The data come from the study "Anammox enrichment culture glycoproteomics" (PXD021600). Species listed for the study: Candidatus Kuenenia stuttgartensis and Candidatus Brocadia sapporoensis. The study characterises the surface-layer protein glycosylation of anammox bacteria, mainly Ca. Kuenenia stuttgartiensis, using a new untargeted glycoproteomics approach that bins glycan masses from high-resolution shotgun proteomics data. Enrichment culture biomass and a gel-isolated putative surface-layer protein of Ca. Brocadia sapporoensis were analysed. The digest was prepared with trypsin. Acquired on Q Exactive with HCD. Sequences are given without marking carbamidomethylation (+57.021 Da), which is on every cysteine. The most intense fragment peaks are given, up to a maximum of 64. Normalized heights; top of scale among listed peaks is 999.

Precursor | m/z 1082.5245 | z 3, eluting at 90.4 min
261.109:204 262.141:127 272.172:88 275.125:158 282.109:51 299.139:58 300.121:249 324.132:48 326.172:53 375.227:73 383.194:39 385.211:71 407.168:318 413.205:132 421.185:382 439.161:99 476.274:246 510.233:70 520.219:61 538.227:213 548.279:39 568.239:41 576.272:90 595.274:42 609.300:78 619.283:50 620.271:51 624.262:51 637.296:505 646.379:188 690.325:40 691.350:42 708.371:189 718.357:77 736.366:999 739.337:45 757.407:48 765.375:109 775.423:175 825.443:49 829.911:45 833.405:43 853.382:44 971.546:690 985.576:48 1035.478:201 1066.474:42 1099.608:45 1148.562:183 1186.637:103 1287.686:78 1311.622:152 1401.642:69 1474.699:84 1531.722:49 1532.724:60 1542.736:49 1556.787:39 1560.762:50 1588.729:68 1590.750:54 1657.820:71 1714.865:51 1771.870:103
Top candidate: HGEDVVVPSDIYYGGPS(+27.99)GTTSQPVEGLTLDK
Confidence: 60%
Alternative assignments: HGEDVVVPSDIYYGGPSGT(+27.99)TSQPVEGLTLDK, 30%; other, 10%
These differ only in where the modification sits.
Protein's organism: Kuenenia stuttgartiensis
Observed mass: 3244.552 Da
Fragment matches (top candidate):
261.109 204 ?
262.141 127 y2
272.172 88 ?
275.125 158 ?
282.109 51 int(PSD-H2O)
299.139 58 ?
300.121 249 int(PSD)
324.132 48 b3
326.172 53 int(PVE)
375.227 73 y3
383.194 39 int(PVEG)
385.211 71 ?
407.168 318 ?
413.205 132 int(PSDI)
421.185 382 ?
439.161 99 b4
476.274 246 y4
510.233 70 a5
520.219 61 b5-H2O
538.227 213 b5
548.279 39 ?
568.239 41 ?
576.272 90 int(PSDIY)
595.274 42 ?
609.300 78 a6
619.283 50 b6-H2O
620.271 51 ?
624.262 51 ?
637.296 505 b6
646.379 188 y6
690.325 40 ?
691.350 42 ?
708.371 189 a7
718.357 77 b7-H2O
736.366 999 b7
739.337 45 int(PSDIYY)
757.407 48 y7-H2O
765.375 109 ?
775.423 175 y7
825.443 49 ?
829.911 45 ?
833.405 43 ?
853.382 44 ?
971.546 690 y9
985.576 48 ?
1035.478 201 b10
1066.474 42 ?
1099.608 45 y10
1148.562 183 b11
1186.637 103 y11
1287.686 78 y12
1311.622 152 b12
1401.642 69 ?
1474.699 84 b13
1531.722 49 b14
1532.724 60 b14+i
1542.736 49 ?
1556.787 39 ?
1560.762 50 y15
1588.729 68 b15
1590.750 54 ?
1657.820 71 y16
1714.865 51 y17
1771.870 103 y18